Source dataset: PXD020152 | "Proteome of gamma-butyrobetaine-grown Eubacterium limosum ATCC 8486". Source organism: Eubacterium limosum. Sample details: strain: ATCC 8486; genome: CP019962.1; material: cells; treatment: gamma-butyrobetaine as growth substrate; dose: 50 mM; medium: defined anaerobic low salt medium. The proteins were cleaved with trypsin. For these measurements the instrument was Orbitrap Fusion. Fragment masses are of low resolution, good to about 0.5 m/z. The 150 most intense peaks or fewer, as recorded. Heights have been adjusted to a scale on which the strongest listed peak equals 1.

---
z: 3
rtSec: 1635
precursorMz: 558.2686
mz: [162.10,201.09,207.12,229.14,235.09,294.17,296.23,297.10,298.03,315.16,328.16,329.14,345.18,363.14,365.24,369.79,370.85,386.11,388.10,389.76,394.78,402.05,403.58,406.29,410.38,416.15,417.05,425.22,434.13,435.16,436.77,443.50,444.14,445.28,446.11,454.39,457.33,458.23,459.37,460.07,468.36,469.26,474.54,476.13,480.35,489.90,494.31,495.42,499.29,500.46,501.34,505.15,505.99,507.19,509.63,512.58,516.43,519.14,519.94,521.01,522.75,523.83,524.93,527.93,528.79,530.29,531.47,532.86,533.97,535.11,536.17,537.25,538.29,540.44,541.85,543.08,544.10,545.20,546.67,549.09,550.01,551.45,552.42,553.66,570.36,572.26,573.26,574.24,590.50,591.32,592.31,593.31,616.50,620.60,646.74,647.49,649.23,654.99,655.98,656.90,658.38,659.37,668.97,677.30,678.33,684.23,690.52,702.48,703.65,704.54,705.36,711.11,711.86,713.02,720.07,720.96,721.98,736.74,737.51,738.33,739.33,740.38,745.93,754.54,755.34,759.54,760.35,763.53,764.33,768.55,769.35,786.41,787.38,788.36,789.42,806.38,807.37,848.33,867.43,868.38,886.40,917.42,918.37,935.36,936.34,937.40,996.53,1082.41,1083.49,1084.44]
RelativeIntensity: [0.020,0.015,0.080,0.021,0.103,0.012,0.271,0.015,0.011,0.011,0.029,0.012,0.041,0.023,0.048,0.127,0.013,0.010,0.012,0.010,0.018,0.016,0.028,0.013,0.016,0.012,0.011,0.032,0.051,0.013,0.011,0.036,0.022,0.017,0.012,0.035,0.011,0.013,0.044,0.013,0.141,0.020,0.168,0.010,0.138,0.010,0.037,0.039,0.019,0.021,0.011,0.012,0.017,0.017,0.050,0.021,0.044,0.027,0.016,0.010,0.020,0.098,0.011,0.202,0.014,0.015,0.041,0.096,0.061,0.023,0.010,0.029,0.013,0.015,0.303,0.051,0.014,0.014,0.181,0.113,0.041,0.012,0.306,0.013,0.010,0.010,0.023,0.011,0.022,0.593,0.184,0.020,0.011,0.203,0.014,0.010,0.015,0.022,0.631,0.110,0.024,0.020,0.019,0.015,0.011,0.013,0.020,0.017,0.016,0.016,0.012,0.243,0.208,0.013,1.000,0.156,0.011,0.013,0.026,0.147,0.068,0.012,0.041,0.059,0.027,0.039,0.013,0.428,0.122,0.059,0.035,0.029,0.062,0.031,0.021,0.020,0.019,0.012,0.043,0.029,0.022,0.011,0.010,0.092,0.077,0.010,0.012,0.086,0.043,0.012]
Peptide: FSQADKEEFPEAFK
Estimated confidence: 0.99
PTMs: none; Monoisotopic mass: 1671.7781 Da; Mass error: +3.5 ppm; Bond coverage: 11 of 13; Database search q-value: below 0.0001; Measured neutral mass: 1671.784 Da; Residues whose order the peaks leave open: K6-E7, F13-K14
Peak identities:
- 207.12: a2
- 235.09: b2
- 296.23: y5^2
- 345.18: b3-18
- 363.14: b3
- 365.24: y3
- 369.79: y6^2 or y9-18^3
- 468.36: b8^2
- 480.35: y12^3
- 494.31: y4
- 532.86: b9-18^2
- 541.85: b9^2
- 549.09: b5
- 550.01: b5 M+1
- 552.42: precursor-18^3
- 573.26: y5-18
- 574.24: y5-18 M+1
- 591.32: y5
- 592.31: y5 M+1
- 620.60: y10^2
- 654.99: b11^2
- 655.98: y11^2
- 690.52: b12^2
- 720.07: y12^2
- 738.33: y6
- 739.33: y6 M+1
- 763.53: y13^2
- 806.38: b7
- 867.43: y7
- 868.38: y7 M+1
- 935.36: b8
- 1082.41: b9
- 1083.49: b9 M+1